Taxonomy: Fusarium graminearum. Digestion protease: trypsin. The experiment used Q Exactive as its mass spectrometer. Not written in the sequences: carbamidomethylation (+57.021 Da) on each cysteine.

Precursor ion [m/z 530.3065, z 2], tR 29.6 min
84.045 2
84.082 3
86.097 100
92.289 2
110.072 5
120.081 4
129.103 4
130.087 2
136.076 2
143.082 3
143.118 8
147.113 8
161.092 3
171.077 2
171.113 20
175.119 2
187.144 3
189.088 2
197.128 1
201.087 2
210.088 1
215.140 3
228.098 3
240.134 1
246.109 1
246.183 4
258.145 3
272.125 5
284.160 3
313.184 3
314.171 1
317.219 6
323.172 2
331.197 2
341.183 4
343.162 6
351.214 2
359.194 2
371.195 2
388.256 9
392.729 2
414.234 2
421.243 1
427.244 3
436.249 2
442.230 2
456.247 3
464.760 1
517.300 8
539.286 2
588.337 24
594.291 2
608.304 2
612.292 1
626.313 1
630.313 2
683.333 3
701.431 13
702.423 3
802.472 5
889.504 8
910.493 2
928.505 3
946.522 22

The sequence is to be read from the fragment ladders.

Precursor (2+) at m/z 530.3065: neutral mass 1058.598 Da.

y-ion series, C-terminus onward, starting at 19.018 (water plus a proton):
y1 147.113: +128.095 = K
y2 246.183: +99.070 = V
y3 317.219: +71.036 = A
y4 388.256: +71.037 = A
y5 517.300: +129.044 = E
y6 588.337: +71.037 = A
y8 802.472: +214.135 = possibly L/I + T
y9 889.504: +87.032 = S
y10 946.522: +57.018 = G
Between the last y ion and the whole peptide (MH+): 113.08 = L/I

Series: b; read from: N-terminus; start: a proton (1.007):
b2 171.113: +170.106 = possibly A + V, or G + L/I
b3 258.145: +87.032 = S
b4 359.194: +101.049 = T

Given the precursor mass, the b ion at 359.194 and the y ion at 588.337 break bonds that are 113.08 apart: L/I

Spectrum assigned to IGSTLAEAAVK (calc. 1058.597 Da). Note that the steps do not separate L from I.

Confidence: very strong, 99%
Peak labels: y_1 = 147.113, y_2 = 246.183, y_3 = 317.219, y_4 = 388.256, y_5 = 517.300, y_6 = 588.337, y_7(2+) = 351.214, y_8 = 802.472, y_9 = 889.504, y_10 = 946.522, b_2 = 171.113, b_3 = 258.145, b_4 = 359.194, y_1-H2O = 129.103, y_1-NH3 = 130.087, y_8-H2O(2+) = 392.729, y_9-H2O(2+) = 436.249, y_10-H2O = 928.505, y_10-H2O(2+) = 464.760, b_3-H2O = 240.134, b_4-H2O = 341.183, a_2 = 143.118, a_4 = 331.197, internal-AA = 143.082, internal-ST-CO = 161.092, internal-ST-H2O = 171.077, internal-TL-CO = 187.144, internal-ST = 189.088, internal-TL-H2O = 197.128, internal-AE = 201.087, internal-TL = 215.140, internal-GST-H2O = 228.098, internal-GST = 246.109, internal-AEA = 272.125, internal-LAE = 314.171, internal-AEAA = 343.162, internal-EAAV = 371.195, immonium E-H2O = 84.045, immonium K-NH3 = 84.082, immonium L/I = 86.097